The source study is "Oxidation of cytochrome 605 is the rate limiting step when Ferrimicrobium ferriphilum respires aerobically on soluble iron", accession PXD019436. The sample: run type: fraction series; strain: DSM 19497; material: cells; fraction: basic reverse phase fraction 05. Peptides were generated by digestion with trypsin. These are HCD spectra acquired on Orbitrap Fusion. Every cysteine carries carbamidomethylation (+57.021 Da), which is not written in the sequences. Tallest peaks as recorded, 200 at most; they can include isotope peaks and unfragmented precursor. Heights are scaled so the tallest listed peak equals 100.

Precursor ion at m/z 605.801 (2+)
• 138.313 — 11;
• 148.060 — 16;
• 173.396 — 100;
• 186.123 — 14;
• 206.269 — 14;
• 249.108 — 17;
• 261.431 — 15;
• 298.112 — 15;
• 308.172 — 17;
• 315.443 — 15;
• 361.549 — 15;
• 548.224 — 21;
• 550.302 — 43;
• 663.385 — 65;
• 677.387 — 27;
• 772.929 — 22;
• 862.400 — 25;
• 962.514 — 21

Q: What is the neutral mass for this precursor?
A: The expression (m/z − 1.00728) × 2 evaluates to 1209.587 Da.

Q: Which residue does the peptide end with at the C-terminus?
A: E = glutamate.

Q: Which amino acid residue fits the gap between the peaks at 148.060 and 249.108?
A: Difference 101.048, in line with threonine (T) (residue mass 101.048).

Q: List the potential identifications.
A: VAHIELPSDTE
Match confidence: 0.99
Alternative assignments: -

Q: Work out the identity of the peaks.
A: y1 (148.060) | y2 (249.108) | y5 (548.224) | b3 (308.172) | b5 (550.302) | b6 (663.385) | b9 (962.514)

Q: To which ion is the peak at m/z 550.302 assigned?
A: What appears at m/z 550.302 is b5, namely the first 5 residues (VAHIE), charge 1+.

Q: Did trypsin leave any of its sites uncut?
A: None were missed.